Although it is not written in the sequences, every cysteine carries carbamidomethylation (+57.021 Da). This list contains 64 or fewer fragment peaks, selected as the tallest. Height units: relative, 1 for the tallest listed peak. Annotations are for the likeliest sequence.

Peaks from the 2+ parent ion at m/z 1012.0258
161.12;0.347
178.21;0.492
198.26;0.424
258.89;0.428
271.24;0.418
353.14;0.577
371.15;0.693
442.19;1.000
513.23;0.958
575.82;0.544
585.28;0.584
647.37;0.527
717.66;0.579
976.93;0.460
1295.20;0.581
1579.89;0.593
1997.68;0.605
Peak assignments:
442.19 b5
513.23 b6
371.15 b4
585.28 y5
353.14 b4-H2O
Best hit: (+26)-DASAAAIVSSALLELSSYTK
Reliability: 40%

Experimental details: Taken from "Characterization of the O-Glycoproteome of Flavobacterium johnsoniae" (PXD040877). Organism(s): Flavobacterium johnsoniae UW101. Conditions of this sample: strain: UW101; material: soluble fraction; extract: SDS-PAGE gel bands, trypsin digest. Digested with trypsin. Spectrometer: Orbitrap Fusion Lumos.